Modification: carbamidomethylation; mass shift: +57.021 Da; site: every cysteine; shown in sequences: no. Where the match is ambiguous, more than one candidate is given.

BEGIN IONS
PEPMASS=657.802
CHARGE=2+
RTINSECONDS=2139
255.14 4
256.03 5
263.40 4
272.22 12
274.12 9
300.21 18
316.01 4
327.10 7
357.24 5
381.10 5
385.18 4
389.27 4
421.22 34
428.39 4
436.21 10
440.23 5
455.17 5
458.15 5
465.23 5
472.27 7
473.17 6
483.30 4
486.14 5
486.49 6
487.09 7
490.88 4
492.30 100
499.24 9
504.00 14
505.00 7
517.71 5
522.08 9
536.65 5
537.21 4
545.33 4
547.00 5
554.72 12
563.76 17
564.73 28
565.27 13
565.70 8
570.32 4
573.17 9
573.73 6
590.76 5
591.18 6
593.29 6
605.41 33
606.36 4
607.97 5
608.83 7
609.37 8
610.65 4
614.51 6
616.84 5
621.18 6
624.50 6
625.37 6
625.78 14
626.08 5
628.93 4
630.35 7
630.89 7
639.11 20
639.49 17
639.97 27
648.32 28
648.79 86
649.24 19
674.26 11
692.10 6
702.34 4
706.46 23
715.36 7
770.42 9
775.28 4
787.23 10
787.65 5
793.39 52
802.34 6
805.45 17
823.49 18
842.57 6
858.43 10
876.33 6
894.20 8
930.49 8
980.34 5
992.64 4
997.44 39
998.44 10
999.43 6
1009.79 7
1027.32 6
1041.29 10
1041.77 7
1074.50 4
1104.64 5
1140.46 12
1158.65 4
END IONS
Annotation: 274.12 -> y2, 421.22 -> y3, 492.30 -> y4, 605.41 -> y5, 706.46 -> y6, 793.39 -> y7, 997.44 -> y9, 499.24 -> y9(2+), 563.76 -> y10(2+), 522.08 -> b5, 609.37 -> b6, 823.49 -> b8, 1041.29 -> b10, 1140.46 -> b11, 300.21 -> b3-18, 357.24 -> b4-18, 504.00 -> b5-18, 591.18 -> b6-18, 805.45 -> b8-18, 876.33 -> b9-18, 648.79 -> p-18(2+), 606.36 -> y5+i, 998.44 -> y9+i
Putative peptide: STEGM[Oxidation]STIAM[Oxidation]VR
Confidence: very high, 99%
Modifications: oxidation on M5 and oxidation on M10
Chemical formula: C51H91N15O21S2
Bonds covered: 9 of 11
Source protein: Mitochondrial-processing peptidase subunit alpha (AB1Y20_007074, A0AB34J273)
Position in protein: 102-113
Organism: Prymnesium parvum
Observed mass: 1313.589 Da
Residues whose order the peaks leave open: S1-T2, G4-M5

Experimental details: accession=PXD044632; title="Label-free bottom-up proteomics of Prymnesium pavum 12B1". Organism: Prymnesium parvum. Digested with trypsin. Acquisition details: instrument Orbitrap Fusion, fragmentation CID. Expect fragment mass errors of up to 0.5 m/z.